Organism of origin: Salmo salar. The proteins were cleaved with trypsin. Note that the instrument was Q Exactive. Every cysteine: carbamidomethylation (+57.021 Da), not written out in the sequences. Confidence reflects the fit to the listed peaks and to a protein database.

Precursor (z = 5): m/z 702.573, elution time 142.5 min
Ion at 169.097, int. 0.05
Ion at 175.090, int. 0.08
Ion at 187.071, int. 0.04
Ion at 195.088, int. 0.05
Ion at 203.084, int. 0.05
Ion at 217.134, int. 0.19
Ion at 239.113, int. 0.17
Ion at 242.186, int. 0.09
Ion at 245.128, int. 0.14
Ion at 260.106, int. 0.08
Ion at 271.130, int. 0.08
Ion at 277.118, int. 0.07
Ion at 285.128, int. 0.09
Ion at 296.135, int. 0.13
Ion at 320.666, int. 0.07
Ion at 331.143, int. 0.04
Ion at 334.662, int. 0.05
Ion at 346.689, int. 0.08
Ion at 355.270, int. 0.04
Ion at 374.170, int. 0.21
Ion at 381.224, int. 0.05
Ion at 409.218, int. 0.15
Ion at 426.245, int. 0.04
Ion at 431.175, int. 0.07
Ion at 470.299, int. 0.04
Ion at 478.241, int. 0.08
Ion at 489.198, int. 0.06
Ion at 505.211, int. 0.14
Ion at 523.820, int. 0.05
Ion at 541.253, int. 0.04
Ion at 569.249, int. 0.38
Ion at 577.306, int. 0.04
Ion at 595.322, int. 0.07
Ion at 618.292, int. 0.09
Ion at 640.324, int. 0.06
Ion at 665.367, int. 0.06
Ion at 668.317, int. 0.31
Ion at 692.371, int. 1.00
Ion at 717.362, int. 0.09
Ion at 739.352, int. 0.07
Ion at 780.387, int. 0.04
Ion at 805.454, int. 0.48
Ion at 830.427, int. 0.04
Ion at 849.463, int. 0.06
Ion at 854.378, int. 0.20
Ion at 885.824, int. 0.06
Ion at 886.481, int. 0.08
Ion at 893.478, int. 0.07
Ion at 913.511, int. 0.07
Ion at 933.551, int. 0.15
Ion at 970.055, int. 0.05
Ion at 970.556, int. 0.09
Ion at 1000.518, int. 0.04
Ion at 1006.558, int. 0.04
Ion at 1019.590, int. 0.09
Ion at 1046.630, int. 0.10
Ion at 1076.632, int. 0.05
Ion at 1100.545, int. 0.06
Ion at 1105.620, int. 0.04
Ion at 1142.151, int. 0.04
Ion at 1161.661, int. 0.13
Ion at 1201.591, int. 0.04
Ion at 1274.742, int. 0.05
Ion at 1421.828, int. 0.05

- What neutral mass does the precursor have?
  Neutral mass: 3507.829 Da; formula: (m/z − 1.00728) × 5.

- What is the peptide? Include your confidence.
  THGICVADPFEMIVLKEFFIDLKLPYSAVR (0.99)

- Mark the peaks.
  595.322,y5
692.371,y6
346.689,y6^2
805.454,y7
933.551,y8
1046.630,y9
523.820,y9^2
1161.661,y10
1274.742,y11
849.463,y14^2
913.511,y15^2
970.055,y16^2
1019.590,y17^2
885.824,y22^3
239.113,b2
296.135,b3
409.218,b4
569.249,b5
285.128,b5^2
668.317,b6
334.662,b6^2
739.352,b7
854.378,b8
577.306,y5-H2O
381.224,a4
541.253,a5
640.324,a6
187.071,int(AD)
195.088,int(HG)
217.134,int(PF-CO)
242.186,int(LK)
245.128,int(PF)
260.106,int(CV)
277.118,int(FE)
331.143,int(GIC)
355.270,int(LKL)
374.170,int(PFE)
470.299,int(VLKE)
489.198,int(DPFE)
505.211,int(PFEM)
618.292,int(PFEMI)
717.362,int(PFEMIV)
970.556,y16^2 M+1

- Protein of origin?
  Complement C3 (LOC106595495, A0A1S3QRL5), residues 817 to 846 (other genes whose proteins hold it: 2).

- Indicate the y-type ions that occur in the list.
  y5, y6, y7, y8, y9, y10, y11, y14, y15, y16, y17 and y22.

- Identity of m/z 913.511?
  That peak, m/z 913.511, is y15^2: the last 15 residues (KEFFIDLKLPYSAVR), charge 2+.